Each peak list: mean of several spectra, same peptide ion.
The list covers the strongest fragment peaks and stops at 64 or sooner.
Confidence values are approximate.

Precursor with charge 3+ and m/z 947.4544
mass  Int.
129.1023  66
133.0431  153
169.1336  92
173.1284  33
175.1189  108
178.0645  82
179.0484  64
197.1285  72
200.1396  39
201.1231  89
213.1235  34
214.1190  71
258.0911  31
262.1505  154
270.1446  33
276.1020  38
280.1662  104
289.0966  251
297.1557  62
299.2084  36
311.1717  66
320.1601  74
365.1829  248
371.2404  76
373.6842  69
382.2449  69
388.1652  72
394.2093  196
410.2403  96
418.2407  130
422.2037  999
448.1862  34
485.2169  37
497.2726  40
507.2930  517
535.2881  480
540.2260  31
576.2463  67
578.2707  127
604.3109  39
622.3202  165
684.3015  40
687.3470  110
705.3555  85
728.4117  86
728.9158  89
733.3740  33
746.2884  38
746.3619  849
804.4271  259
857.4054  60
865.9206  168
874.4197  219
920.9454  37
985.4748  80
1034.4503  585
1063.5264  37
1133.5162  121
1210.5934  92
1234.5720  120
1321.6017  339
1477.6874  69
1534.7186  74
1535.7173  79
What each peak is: 175.12 y1 +R | 262.15 y2 +S | 418.24 y4 +GV | 578.27 y5 +C[+57.0215] | 746.36 y7 +PA | 373.68 y7²⁺ | 874.42 y8 +Q | 1034.45 y9 +C[+57.0215] | 1133.52 y10 +V | 1234.57 y11 +T | 1321.60 y12 +S | 1477.69 y14 +GV | 1534.72 y15 +G | 865.92 y17²⁺ +PV | 365.18 b4 | 422.20 b5 +G | 535.29 b6 +I | 622.32 b7 +S | 920.95 y18-H2O²⁺ | 604.31 b7-H2O | 705.36 b8-H2O | 804.43 b9-H2O | 280.17 a3 | 394.21 a5 | 507.29 a6 | 169.13 int PV-CO | 173.13 int IS-CO | 197.13 int PV | 201.12 int IS | 214.12 int VGG | 289.10 int C[+57.0215]Q | 297.16 int QPA | 311.17 int PVGG | 388.17 int VC[+57.0215]Q | 410.24 int PVGGV | 448.19 int STVC[+57.0215] | 485.22 int VC[+57.0215]QP | 497.27 int PVGGVS | 133.04 imm. C(cam) | 1535.72 y15 isotope
Top hit: Q[-17.0265]PVGGISTVC[+57.0215]QPVGGVSTVC[+57.0215]QPAC[+57.0215]GVSR
Est. probability: 0.99
Calculated monoisotopic mass: 2839.3415 Da
Intensity explained: 84%
Bonds covered: 17 of 27

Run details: The sample is from Homo sapiens. Tandem mass spectra were obtained by HCD.